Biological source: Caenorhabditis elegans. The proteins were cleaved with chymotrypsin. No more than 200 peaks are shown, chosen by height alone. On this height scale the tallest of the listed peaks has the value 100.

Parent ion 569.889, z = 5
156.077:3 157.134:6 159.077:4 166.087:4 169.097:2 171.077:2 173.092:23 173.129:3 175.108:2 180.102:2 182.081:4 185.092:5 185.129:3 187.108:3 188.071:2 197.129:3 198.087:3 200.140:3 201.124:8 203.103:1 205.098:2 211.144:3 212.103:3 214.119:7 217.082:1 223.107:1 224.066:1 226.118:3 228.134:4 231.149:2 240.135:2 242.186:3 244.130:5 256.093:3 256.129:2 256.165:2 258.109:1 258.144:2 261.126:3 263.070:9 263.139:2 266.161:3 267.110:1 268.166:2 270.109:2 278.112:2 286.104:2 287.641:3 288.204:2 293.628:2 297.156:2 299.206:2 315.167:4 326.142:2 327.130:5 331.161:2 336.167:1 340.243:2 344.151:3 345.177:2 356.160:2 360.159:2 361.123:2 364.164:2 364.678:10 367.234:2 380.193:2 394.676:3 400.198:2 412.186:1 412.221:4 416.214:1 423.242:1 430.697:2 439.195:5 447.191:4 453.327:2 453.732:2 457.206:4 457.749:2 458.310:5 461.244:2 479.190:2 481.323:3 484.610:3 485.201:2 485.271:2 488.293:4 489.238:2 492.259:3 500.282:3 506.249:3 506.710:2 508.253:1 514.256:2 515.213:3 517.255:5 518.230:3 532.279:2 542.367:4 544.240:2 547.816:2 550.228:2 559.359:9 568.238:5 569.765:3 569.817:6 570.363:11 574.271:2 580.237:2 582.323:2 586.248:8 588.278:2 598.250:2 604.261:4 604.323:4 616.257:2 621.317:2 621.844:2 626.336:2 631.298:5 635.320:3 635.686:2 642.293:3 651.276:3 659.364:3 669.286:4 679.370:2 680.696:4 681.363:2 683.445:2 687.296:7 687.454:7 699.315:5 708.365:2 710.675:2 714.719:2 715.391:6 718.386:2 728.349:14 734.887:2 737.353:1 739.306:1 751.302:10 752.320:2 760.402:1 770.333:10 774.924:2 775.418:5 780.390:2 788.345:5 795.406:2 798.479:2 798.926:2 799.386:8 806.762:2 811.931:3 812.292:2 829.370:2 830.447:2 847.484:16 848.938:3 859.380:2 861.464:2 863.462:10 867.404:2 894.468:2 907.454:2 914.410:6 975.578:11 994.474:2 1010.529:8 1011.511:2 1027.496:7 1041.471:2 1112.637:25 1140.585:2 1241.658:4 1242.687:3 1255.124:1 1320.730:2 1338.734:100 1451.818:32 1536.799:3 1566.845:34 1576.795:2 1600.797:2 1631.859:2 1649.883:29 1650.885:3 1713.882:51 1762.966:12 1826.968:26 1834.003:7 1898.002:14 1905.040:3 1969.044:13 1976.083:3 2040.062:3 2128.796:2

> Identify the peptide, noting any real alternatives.
TAGTGSETTAAAIM(+15.99)DLPEHKC(+57.02)KTGIRL (confidence 99%)

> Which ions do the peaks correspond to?
288.20 = y2 | 458.31 = y4 | 559.36 = y5 | 687.45 = y6 | 847.48 = y7 | 975.58 = y8 | 488.29 = y8++ | 1112.64 = y9 | 1338.73 = y11 | 1451.82 = y12 | 484.61 = y12+++ | 1566.85 = y13 | 1713.88 = y14 | 1826.97 = y15 | 1898.00 = y16 | 1969.04 = y17 | 2040.06 = y18 | 680.70 = y18+++ | 173.09 = b2 | 331.16 = b4 | 604.26 = b7 | 547.82 = y9-H2O++ | 1320.73 = y11-H2O | 774.92 = y13-H2O++ | 775.42 = y13-NH3++ | 1649.88 = y14-CH4SO | 848.94 = y14-NH3++ | 1762.97 = y15-CH4SO | 1834.00 = y16-CH4SO | 1905.04 = y17-CH4SO | 1976.08 = y18-CH4SO | 212.10 = b3-H2O | 457.21 = b6-H2O | 586.25 = b7-H2O | 687.30 = b8-H2O | 788.35 = b9-H2O | 859.38 = b10-H2O | 157.13 = internal AI-CO | 159.08 = internal GT | 175.11 = internal TT-CO | 185.09 = internal TT-H2O | 185.13 = internal AI | 203.10 = internal TT | 211.14 = internal LP | 214.12 = internal AAA | 217.08 = internal SE | 226.12 = internal TAA-H2O | 244.13 = internal TAA | 256.17 = internal AAI | 261.13 = internal IM(+15.99) | 263.07 = internal M(+15.99)D | 266.16 = internal HK | 267.11 = internal EH | 315.17 = internal TAAA | 345.18 = internal TTAA | 364.16 = internal PEH | 447.19 = internal AIM(+15.99)D | 489.24 = internal IM(+15.99)DL | 492.26 = internal PEHK | 1650.89 = y14-CH4SO isotope

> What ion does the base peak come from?
m/z 1338.734 is assigned as y11, that is, the last 11 residues (PEHKCKTGIRL), charge 1+.

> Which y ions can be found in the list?
y2, y4, y5, y6, y7, y8, y9, y11, y12, y13, y14, y15, y16, y17 and y18.

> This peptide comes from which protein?
Hydroxyacid-oxoacid transhydrogenase, mitochondrial (hphd-1, Q9U2M4), residues 184 to 210.

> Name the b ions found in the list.
b2, b4 and b7.